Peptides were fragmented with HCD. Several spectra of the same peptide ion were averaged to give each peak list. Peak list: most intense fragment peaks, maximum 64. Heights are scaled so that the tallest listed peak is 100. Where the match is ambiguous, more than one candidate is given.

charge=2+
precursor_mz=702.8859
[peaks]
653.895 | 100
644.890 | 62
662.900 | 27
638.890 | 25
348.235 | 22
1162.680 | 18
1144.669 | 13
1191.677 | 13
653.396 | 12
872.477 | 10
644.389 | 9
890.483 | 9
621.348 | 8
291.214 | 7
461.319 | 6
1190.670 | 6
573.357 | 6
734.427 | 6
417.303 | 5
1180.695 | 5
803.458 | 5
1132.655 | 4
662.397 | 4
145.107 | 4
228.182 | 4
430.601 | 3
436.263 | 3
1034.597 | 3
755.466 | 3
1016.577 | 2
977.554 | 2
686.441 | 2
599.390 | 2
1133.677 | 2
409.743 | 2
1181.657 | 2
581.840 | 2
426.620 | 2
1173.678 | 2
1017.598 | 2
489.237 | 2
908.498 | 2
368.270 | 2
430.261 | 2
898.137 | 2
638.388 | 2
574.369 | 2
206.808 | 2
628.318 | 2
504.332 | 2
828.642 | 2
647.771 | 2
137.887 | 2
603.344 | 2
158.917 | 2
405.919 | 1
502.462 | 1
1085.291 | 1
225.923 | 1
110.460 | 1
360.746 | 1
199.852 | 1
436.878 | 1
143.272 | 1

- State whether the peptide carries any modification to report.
  Yes: an iTRAQ 4-plex tag on the N-terminus, an iTRAQ 4-plex tag on K1, phosphorylation on S3, carbamidomethylation on C5 and an iTRAQ 4-plex tag on K8.

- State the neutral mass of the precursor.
  1403.757 Da, where the mass equals 2 times (m/z − 1.00728).

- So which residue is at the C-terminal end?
  Lysine, written K.

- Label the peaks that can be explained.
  {"145.107": "whole tag", "291.214": "y1", "348.235": "y2", "417.303": "b1", "461.319": "y3", "504.332": "b2", "573.357": "b3-98", "574.369": "b3-98+i", "603.344": "y4-18", "621.348": "y4", "653.895": "precursor-98^2", "686.441": "b4-98", "734.427": "y5", "803.458": "y6-98", "890.483": "y7-98", "1016.577": "b7-98"}

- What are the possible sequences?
  1. [iTRAQ4plex]-K[iTRAQ4plex]SS[Phospho]LC[Carbamidomethyl]IGK[iTRAQ4plex] 98%

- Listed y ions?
  y1, y2, y3, y4 and y5.